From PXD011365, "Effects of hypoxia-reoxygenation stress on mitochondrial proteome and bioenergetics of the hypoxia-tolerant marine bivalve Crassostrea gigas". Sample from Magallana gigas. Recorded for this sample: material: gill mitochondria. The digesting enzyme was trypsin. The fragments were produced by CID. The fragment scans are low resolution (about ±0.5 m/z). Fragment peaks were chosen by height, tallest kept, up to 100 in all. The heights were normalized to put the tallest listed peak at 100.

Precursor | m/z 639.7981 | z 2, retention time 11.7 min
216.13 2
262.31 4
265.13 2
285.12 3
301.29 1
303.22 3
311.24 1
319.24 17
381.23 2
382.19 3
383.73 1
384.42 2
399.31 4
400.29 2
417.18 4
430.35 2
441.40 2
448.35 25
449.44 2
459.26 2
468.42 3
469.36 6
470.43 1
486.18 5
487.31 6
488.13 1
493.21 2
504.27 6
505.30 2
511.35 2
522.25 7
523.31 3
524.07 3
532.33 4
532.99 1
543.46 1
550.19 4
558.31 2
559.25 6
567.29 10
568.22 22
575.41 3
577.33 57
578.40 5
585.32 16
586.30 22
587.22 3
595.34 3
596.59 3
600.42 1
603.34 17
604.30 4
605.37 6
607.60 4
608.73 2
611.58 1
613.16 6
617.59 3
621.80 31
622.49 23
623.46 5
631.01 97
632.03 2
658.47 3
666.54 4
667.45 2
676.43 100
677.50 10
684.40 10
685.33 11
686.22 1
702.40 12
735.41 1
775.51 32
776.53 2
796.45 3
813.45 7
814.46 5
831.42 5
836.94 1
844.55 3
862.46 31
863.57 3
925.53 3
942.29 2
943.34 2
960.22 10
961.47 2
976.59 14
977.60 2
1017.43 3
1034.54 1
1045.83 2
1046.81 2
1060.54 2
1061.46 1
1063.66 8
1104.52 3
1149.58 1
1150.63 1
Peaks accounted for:
  262.31 y2
  285.12 b4-H2O
  303.22 b4
  319.24 y3
  399.31 b5-H2O
  417.18 b5
  448.35 y4
  449.44 y4+i
  486.18 b6-H2O
  487.31 b6-NH3
  488.13 b6-NH3+i
  504.27 b6
  505.30 b6+i
  532.33 y10^2
  568.22 y11^2
  577.33 y5
  578.40 y5+i
  585.32 b7-H2O
  586.30 b7-NH3
  587.22 b7-NH3+i
  603.34 b7
  604.30 b7+i
  631.01 parent-H2O^2
  658.47 y6-H2O
  676.43 y6
  677.50 y6+i
  684.40 b8-H2O
  685.33 b8-NH3
  686.22 b8-NH3+i
  702.40 b8
  775.51 y7
  776.53 y7+i
  813.45 b9-H2O
  831.42 b9
  844.55 y8-H2O
  862.46 y8
  863.57 y8+i
  976.59 y9
  977.60 y9+i
  1017.43 b11
  1063.66 y10
  1104.52 b12
Suggested sequence: SGASNSVVEEGSR (prob. 0.99)
Molecular formula: C49H83N17O23
Explained intensity: 73%
Measured neutral mass: 1277.582 Da